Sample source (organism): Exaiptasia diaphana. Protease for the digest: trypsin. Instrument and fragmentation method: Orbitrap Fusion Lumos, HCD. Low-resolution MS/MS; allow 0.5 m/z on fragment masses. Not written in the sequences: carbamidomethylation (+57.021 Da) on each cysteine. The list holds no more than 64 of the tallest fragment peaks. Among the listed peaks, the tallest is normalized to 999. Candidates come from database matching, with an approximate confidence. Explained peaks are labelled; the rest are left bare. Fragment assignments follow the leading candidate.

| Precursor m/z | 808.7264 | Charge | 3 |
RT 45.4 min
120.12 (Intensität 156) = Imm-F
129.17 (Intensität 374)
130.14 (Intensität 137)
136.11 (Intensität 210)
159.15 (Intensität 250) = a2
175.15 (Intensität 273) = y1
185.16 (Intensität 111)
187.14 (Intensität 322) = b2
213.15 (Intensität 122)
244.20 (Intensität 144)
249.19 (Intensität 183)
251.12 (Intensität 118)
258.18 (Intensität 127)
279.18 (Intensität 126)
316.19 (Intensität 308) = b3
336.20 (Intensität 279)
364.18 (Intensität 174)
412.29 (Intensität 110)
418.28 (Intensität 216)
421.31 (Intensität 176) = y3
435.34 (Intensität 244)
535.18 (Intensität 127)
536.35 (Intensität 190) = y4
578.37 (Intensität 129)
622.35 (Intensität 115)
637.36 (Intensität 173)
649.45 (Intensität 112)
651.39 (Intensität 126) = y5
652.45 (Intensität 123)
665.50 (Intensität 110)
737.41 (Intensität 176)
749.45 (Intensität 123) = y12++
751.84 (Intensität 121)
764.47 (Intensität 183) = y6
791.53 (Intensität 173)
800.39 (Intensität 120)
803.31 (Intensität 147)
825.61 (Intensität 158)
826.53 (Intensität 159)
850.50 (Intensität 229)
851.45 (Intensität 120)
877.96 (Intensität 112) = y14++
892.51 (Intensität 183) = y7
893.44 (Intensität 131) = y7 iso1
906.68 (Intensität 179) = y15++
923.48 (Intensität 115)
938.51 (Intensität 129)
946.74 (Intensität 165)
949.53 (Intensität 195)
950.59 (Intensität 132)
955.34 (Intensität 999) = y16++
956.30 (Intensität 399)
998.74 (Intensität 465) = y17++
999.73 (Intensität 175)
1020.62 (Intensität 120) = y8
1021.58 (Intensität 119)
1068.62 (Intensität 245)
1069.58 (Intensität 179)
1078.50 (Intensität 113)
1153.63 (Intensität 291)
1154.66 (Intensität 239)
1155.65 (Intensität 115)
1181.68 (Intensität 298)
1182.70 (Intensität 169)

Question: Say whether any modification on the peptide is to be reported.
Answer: Nope.

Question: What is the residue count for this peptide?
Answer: Its length is 21 residues.

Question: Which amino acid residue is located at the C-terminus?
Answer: That is arginine (R).

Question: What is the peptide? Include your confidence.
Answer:
#1 GEELSPGKEFQSDKQIDDFVR - near certain

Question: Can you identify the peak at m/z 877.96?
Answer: It is y14++ at m/z 877.96: the last 14 residues (KEFQSDKQIDDFVR), charge 2+.

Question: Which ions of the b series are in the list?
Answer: b2 and b3.